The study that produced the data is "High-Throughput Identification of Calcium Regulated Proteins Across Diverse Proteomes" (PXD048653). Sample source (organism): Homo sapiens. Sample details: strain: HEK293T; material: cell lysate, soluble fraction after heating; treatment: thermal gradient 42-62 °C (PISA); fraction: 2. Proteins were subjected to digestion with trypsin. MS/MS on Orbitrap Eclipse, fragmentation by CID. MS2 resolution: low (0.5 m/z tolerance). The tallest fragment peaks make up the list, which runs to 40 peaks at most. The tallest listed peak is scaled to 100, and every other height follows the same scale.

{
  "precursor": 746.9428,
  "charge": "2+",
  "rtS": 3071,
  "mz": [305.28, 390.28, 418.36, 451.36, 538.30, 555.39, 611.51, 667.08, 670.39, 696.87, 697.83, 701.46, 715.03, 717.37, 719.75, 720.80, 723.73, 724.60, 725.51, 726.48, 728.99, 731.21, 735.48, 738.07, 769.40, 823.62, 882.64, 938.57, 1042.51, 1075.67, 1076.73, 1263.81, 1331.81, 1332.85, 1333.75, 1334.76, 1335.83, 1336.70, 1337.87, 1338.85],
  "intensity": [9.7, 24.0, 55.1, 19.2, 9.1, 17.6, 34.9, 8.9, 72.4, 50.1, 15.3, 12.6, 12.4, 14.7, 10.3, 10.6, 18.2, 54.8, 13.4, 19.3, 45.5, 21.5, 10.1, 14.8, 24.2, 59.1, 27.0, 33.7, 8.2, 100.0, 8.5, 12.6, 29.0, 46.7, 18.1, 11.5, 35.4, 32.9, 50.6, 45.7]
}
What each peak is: y(1) 451.36; y(2) 611.51; y(3) 724.60; y(4) 823.62; y(5) 938.57; y(6) 1075.67; b(1) 418.36; b(2) 555.39; b(3) 670.39; b(4) 769.40; b(5) 882.64; b(6) 1042.51; a(1) 390.28; y(6) 2+ or b(2)-NH3 538.30; prec-H2O 2+ 738.07; y(3) M+1 725.51; y(6) M+1 1076.73
Proposed sequence: [TMTpro]-IHDVLC[Carbamidomethyl]K[TMTpro]
Match confidence: 0.99
Calculated monoisotopic mass: 1491.8729 Da
Share of listed intensity explained: 52%
Bonds covered: 6 of 6
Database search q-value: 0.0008
Species: Homo sapiens
Order not shown by the fragments: none